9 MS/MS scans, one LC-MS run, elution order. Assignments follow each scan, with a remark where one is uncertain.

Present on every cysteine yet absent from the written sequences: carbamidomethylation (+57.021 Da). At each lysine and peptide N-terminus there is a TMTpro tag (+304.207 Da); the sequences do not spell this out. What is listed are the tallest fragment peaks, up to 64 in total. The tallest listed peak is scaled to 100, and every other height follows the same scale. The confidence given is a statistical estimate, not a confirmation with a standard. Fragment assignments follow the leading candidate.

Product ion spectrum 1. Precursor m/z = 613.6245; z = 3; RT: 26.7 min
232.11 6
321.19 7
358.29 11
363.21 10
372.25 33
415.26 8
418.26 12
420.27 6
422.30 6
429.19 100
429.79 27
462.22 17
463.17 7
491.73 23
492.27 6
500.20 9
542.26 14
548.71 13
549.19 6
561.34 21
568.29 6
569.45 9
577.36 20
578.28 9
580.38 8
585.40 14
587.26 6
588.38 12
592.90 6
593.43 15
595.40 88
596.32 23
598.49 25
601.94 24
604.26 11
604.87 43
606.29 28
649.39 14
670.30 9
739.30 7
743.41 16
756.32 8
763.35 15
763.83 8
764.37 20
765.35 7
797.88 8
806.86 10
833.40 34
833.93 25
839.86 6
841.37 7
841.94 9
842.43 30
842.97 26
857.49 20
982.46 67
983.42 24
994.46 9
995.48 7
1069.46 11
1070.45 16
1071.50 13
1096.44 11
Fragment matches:
b4++	372.25
b5++	429.19
y9++	491.73
y5	500.20
b7++	542.26
y10++	548.71
b3-H2O	588.38
b3 or b8++	606.29
b9++	670.30
y7-NH3	739.30
b4	743.41
y7	756.32
b11++	763.35
b12-H2O++	797.88
b12++	806.86
b13-H2O++	833.40
b13++	842.43
b5	857.49
y9	982.46
y9 iso1	983.42
y10	1096.44
Interpretation: EATHNPEQQGESAH
Match confidence: high
Elemental formula: C69[13C]7H116N22[15N]2O29
From protein: Copper metallochaperone (KY5_3982, A0A291QB11)
Residues: 153-166
Specificity: one end was not made by the enzyme

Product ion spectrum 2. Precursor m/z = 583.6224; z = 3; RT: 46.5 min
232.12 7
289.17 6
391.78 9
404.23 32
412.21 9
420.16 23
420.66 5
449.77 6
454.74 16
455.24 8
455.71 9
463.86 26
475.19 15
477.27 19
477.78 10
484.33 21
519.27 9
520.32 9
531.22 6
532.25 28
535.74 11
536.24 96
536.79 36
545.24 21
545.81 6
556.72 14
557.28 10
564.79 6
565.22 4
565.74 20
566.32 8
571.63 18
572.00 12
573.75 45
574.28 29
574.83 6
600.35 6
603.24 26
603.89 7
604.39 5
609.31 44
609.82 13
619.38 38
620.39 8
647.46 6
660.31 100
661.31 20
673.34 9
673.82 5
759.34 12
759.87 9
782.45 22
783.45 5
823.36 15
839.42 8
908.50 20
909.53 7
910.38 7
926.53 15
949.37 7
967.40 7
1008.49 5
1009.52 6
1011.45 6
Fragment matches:
y2	232.12
y3	289.17
y4	404.23
y8++	412.21
b7-H2O++	454.74
b7++	463.86
y10-H2O++	475.19
y10++	484.33
b3	520.32
y5	532.25
b8-H2O++	536.24
b8++	545.24
y11-H2O++	556.72
b9-H2O++	564.79
y11++	565.74
b9++	573.75
b10-H2O++	600.35
y6	603.24
b10++	609.31
b4	619.38
b4 iso1	620.39
y7	660.31
y7 iso1	661.31
b11++	673.34
b13++	759.34
b5	782.45
b5 iso1	783.45
y8	823.36
b6	839.42
b7-H2O	908.50
b7-H2O iso1	909.53
y9	910.38
b7	926.53
y10	967.40
Interpretation: GGTVYGSYGAQN[+0.9840]GGR
Match confidence: high
Elemental formula: C68[13C]7H114N20[15N]2O26
From protein: Putative large secreted protein (KY5_1825, A0A291Q5T2)
Residues: 227-241

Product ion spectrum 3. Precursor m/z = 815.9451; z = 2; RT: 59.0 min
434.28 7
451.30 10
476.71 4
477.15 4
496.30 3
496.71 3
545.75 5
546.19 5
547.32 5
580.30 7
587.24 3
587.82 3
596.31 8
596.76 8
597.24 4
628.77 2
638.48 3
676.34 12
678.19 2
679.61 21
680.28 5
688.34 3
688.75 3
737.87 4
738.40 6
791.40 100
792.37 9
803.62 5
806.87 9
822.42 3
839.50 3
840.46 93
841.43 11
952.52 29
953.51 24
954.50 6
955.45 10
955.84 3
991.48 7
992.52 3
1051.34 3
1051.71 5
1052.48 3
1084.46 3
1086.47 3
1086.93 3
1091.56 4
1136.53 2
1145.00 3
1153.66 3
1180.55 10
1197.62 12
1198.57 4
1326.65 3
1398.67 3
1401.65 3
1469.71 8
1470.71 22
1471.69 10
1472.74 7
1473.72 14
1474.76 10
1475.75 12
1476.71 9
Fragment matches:
y1	451.30
b2	547.32
y2	580.30
b3	676.34
b4	791.40
b4 iso1	792.37
parent-H2O++	806.87
y4-H2O	822.42
y4	840.46
y4 iso1	841.43
y5	955.45
y6	1084.46
b7	1180.55
y7	1197.62
y7 iso1	1198.57
Interpretation: ELEDPYEK
Match confidence: high
Elemental formula: C61[13C]14H117N11[15N]4O24
Specificity: one end was not made by the enzyme

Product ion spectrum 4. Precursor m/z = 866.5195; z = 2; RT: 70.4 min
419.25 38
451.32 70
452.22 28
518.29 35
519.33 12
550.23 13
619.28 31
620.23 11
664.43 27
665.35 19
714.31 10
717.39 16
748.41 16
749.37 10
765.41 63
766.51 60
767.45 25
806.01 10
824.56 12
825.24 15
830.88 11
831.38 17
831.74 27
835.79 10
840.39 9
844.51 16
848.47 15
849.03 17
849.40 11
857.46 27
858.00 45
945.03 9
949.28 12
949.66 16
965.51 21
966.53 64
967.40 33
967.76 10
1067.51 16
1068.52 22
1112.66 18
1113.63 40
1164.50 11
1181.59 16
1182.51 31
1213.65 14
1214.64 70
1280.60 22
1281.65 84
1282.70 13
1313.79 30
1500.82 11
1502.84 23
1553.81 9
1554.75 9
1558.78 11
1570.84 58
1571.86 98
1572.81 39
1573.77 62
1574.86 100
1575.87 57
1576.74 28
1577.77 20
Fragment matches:
b1	419.25
y1	451.32
y1 iso1	452.22
b2	518.29
b2 iso1	519.33
y2	550.23
b3	619.28
b3 iso1	620.23
y3	664.43
b4-H2O or y4-NH3	748.41
y4	765.41
parent-NH3++	858.00
y6	965.51
b6	966.53
b6 iso1	967.40
b7	1067.51
y7	1112.66
b8	1181.59
y8	1213.65
b9	1280.60
Interpretation: NVTFTVTNVK with an M+1 precursor
Match confidence: high
Elemental formula: C66[13C]14H133N15[15N]4O22
From protein: Lipoprotein (KY5_2283, A0A291Q6E4)
Residues: 89-98

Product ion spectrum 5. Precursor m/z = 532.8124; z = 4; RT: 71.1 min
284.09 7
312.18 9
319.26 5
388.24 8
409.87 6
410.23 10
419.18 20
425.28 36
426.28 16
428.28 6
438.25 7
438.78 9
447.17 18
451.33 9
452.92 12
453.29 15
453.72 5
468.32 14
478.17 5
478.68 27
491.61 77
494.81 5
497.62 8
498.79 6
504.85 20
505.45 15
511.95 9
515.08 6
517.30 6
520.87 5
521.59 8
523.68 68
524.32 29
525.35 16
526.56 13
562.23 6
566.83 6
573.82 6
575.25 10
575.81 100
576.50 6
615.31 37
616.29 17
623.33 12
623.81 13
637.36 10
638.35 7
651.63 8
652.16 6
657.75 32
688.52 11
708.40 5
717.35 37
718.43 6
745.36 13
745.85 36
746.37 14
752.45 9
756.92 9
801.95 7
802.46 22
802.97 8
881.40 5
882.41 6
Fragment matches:
y2	312.18
y3	425.28
y8+++	438.78
b1	468.32
y10+++	504.85
y4	524.32
b2	615.31
b2 iso1	616.29
b5++	623.33
y5	637.36
y8++	657.75
b7++	745.85
y6	752.45
y10++	756.92
b8++	801.95
y7	881.40
Interpretation: YFPTKEDLVLHR with an M+2 precursor
Match confidence: high
Elemental formula: C87[13C]14H158N20[15N]4O25
From protein: Transcriptional regulator, TetR family (KY5_3770, A0A291QB52)
Residues: 54-65

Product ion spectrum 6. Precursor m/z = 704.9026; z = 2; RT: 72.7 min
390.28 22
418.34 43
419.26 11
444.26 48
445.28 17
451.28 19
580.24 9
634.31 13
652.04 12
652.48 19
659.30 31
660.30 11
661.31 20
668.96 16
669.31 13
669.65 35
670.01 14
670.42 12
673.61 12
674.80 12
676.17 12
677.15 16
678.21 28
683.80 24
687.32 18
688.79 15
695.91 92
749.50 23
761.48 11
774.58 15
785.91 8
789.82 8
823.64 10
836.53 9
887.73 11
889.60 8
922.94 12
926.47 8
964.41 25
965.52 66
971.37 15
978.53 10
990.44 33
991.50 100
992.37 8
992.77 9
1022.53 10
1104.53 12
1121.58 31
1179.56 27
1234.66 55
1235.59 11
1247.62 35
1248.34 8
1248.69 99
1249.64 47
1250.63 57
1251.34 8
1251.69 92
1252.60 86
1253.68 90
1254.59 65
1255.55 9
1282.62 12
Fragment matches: none
Interpretation: unknown

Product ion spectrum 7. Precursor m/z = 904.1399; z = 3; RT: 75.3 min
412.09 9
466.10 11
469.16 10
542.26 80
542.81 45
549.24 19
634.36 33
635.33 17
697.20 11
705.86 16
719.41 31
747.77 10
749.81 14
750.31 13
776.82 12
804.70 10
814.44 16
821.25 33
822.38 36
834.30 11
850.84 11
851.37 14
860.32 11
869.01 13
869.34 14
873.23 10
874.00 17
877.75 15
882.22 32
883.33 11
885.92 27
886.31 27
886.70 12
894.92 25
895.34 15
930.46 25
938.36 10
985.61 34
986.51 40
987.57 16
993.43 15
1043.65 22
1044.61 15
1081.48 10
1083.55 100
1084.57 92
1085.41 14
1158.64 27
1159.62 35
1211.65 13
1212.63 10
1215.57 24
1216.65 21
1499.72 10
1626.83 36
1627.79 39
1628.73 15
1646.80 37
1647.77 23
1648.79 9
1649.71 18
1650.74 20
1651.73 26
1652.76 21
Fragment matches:
y11++	542.26
y5	549.24
b3	634.36
b3 iso1	635.33
y7	719.41
y15++	747.77
b13++	749.81
y16++	776.82
y17++	834.30
b7	930.46
y10	986.51
y10 iso1	987.57
b8	1043.65
b8 iso1	1044.61
y11	1083.55
b9	1158.64
y24++	1159.62
y12	1211.65
y12 iso1	1212.63
b10	1215.57
b10 iso1	1216.65
b14	1626.83
b14 iso1	1627.79
Interpretation: SLEPAGALDGPGEQPPGLGIGESTR with an M+1 precursor
Match confidence: fairly high
Elemental formula: C110[13C]7H190N30[15N]2O41
From protein: Secreted protein (KY5_4937c, A0A291QEU5)
Residues: 62-86

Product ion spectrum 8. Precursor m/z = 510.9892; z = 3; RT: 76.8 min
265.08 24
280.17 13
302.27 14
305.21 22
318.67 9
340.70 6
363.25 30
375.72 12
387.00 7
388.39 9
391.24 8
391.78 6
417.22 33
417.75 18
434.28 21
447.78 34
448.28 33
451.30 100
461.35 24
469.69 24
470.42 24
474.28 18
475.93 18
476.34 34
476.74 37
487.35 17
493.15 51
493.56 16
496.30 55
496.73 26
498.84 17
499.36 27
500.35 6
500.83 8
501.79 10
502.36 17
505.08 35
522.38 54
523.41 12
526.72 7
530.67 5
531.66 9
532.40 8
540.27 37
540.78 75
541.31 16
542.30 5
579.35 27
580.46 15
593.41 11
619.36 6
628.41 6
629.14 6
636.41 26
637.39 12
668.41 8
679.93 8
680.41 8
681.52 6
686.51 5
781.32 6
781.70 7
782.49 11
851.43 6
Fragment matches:
b5++	391.78
y1-NH3	434.28
b6++	448.28
y1	451.30
y2	522.38
y2 iso1	523.41
b8++	540.78
b5	782.49
Interpretation: GFTATLLAK with an M+1 precursor
Match confidence: high
Elemental formula: C59[13C]14H122N12[15N]4O18

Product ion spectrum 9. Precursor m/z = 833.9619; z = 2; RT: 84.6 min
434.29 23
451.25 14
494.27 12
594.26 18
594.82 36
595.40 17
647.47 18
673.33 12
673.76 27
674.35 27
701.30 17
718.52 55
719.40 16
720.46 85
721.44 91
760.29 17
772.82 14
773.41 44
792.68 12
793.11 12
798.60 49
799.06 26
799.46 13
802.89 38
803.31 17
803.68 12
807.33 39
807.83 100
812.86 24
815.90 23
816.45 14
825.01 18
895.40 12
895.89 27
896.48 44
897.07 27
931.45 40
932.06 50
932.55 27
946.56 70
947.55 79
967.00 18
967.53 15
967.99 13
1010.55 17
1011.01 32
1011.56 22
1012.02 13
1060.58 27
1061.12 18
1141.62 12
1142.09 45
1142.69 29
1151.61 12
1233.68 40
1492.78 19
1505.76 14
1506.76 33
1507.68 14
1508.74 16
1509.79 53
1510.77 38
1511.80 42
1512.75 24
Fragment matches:
b1	434.29
b5	718.52
b5 iso1	719.40
y6	720.46
b7	946.56
Interpretation: EGGGLIDGFIVER with an M+1 precursor
Match confidence: very low

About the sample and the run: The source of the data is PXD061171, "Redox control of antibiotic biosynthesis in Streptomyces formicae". Source species: Streptomyces formicae. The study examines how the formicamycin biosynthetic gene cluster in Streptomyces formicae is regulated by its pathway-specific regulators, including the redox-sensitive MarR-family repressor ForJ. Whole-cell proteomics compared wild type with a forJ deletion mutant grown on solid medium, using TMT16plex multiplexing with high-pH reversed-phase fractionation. Proteins were subjected to digestion with trypsin. Fragmentation was carried out by CID, with Orbitrap Eclipse as the instrument. Fragment m/z values are accurate only to about 0.5.